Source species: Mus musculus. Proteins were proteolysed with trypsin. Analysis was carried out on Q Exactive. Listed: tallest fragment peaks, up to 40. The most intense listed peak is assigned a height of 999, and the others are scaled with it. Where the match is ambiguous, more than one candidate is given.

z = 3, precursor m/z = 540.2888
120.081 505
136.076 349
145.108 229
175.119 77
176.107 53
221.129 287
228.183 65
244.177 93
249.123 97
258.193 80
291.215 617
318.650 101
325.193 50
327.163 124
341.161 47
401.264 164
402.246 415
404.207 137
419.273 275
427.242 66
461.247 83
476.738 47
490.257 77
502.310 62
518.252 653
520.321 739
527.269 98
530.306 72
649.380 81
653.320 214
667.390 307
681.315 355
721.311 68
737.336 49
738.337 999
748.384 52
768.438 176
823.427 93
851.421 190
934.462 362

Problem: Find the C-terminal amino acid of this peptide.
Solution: Lysine (K).

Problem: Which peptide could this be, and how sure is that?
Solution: (itraq4)-VC(cam)NYGLTFTQK(itraq4)
Confidence: confident

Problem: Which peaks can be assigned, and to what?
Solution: b5 738.337, y3 520.321, b3 518.252, y1 291.215, Imm-F 120.081, y2-NH3 402.246, b7-H2O 934.462, b4 681.315, Imm-Y 136.076, y4 667.390, TF-CO internal 221.129, y2 419.273, whole tag 145.108, a4 653.320, b6 851.421, y5 768.438, y2-H2O 401.264, b2 404.207, TF internal 249.123, a6 823.427, b1 244.177, y4-H2O 649.380, a3 490.257, b5-NH3 721.311, y3-H2O 502.310, y4-H2O 2+ 325.193

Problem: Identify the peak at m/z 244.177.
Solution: Ion b1 is the peak at m/z 244.177: the first residue (V), charge 1+.